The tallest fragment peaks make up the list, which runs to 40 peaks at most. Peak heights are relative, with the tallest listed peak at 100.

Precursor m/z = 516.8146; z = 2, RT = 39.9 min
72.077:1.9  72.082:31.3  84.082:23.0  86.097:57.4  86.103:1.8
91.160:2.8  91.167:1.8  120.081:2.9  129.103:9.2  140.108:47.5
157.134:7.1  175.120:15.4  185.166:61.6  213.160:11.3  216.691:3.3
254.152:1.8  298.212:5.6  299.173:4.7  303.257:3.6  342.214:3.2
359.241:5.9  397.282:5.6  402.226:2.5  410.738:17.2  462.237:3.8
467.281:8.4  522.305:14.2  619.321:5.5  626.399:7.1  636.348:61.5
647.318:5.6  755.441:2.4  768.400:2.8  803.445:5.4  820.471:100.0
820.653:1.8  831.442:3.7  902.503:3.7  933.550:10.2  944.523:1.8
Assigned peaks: 175.120 y1 +R, 359.241 y2 +K[Propionyl], 522.305 y3 +Y, 636.348 y4 +N, 820.471 y5 +K[Propionyl], 410.738 y5++, 933.550 y6 +I, 467.281 y6++, 213.160 b2 +VI, 397.282 b3 +K[Propionyl], 342.214 y2-NH3, 619.321 y4-NH3, 803.445 y5-NH3, 402.226 y5-NH3++, 185.166 a2, 298.212 internal IK[Propionyl], 299.173 internal K[Propionyl]N, 462.237 internal K[Propionyl]NY, 72.082 imm(V), 86.097 imm(L/I)
Peptide matches: {"VIK[Propionyl]NYK[Propionyl]R": "fairly high, 90%"}
Chemical formula: C48H81N13O12 | Precursor error: +1.8 ppm | Explained intensity: 76% | Bonds covered: 6 of 6 | Measured neutral mass: 1031.615 Da

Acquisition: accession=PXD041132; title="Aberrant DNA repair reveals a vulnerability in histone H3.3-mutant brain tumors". Taxonomy: Homo sapiens. Enzymatic digestion was performed using trypsin. Acquisition: HCD on Q Exactive HF.